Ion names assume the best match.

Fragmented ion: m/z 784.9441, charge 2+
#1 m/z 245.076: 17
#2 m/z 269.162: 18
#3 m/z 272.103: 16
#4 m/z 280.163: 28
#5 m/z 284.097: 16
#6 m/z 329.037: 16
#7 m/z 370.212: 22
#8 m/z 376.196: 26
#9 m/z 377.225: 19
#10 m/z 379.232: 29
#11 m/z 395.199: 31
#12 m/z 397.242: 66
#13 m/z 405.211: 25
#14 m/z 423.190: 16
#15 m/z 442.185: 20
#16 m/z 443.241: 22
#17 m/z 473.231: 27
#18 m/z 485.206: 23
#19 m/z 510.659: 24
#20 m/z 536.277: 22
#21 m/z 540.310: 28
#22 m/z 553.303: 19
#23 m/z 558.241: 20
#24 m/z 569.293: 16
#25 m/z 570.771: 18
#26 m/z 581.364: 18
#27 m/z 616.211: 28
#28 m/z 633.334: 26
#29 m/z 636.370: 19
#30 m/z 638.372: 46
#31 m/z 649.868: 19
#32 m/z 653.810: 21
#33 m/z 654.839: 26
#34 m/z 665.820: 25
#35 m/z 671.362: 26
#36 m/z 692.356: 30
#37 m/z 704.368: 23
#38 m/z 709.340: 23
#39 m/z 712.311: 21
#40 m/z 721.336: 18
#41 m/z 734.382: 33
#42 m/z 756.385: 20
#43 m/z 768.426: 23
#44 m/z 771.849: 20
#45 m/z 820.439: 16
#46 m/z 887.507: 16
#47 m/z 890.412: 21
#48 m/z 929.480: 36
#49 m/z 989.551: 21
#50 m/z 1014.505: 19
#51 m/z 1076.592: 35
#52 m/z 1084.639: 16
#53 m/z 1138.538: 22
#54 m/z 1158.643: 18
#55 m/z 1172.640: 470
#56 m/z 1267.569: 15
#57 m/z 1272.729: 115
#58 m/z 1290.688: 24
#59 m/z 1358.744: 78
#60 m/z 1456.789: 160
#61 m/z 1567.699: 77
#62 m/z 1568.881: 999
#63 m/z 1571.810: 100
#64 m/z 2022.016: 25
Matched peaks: 540.310 [y6], 887.507 [y9 +HLP], 1172.640 [y12 +PST], 636.370 [y13²⁺ +V], 1358.744 [y14 +S], 397.242 [b4], 671.362 [y14-NH3²⁺], 280.163 [b3-H2O], 379.232 [b4-H2O], 1568.881 [precursor], 569.293 [int. PSVPST], 633.334 [int. PSTHLP]
Matches:
1. LPSVPSTHLPAGPAPK (0.90)
Molecular formula: C72H117N19O20
Mass error: +0.9 ppm
Intensity explained: 54%
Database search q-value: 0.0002
Protein: Charged multivesicular body protein 4a (CHMP4A, Q9BY43)
Neutral mass: 1567.874 Da
Residues the ladder does not order: L1-P2, P5-T7, H8-P10, A11-K16

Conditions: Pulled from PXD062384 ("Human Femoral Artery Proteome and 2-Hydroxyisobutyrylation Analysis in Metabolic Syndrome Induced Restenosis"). Sample species: Homo sapiens. The digesting enzyme was trypsin. Instrument = timsTOF Pro. Peaks come from MaxQuant's processed lists, in which most multiply charged fragments are given as 1+.